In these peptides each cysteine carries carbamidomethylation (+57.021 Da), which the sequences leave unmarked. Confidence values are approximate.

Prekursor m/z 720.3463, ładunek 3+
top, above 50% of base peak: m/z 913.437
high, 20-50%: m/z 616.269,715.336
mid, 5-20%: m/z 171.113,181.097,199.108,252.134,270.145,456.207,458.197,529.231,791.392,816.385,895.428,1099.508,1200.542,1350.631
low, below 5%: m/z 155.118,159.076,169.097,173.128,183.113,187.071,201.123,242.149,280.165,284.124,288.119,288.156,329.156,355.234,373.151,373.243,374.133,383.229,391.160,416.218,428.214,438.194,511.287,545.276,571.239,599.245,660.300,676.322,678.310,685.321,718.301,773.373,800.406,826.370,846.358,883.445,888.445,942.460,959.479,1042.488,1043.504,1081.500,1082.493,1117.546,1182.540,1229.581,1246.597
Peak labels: 329.156 = y_3+, 458.197 = y_4+, 529.231 = y_5+, 616.269 = y_6+, 715.336 = y_7+, 816.385 = y_8+, 913.437 = y_9+, 1042.488 = y_10+, 1099.508 = y_11+, 1200.542 = y_12+, 201.123 = b_2+, 288.156 = b_3+, 791.392 = b_7+, 888.445 = b_8+, 959.479 = b_9+, 1117.546 = b_11+, 1246.597 = b_12+, 599.245 = y_6-NH3+, 895.428 = y_9-H2O+, 1081.500 = y_11-H2O+, 1182.540 = y_12-H2O+, 1350.631 = y_14-H2O+, 183.113 = b_2-H2O+, 270.145 = b_3-H2O+, 383.229 = b_4-H2O+, 511.287 = b_5-H2O+, 773.373 = b_7-H2O+, 942.460 = b_9-NH3+, 1043.504 = b_10-NH3+, 1229.581 = b_12-NH3+, 173.128 = a_2+, 159.076 = internal TG, 169.097 = internal PA, 171.113 = internal PT-CO, 181.097 = internal PT-H2O, 187.071 = internal GE, 199.108 = internal PT, 242.149 = internal IQ, 284.124 = internal DPA, 288.119 = internal TGE, 391.160 = internal QFD, 456.207 = internal PATGE
Suggested sequence: LSSIQFDPATGEPTVSAEN(-nh3)GR (confidence 70%)

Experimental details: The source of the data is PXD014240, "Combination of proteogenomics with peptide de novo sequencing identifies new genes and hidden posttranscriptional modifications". The material is from Sordaria macrospora. Recorded for this sample: strain: R19027 (wild type); genotype: wild type; genome: PRJNA391581; material: mycelium; time: 7 days; medium: BMM liquid medium; method: trypsin digestion, pH 8. Enzyme used for proteolysis: trypsin.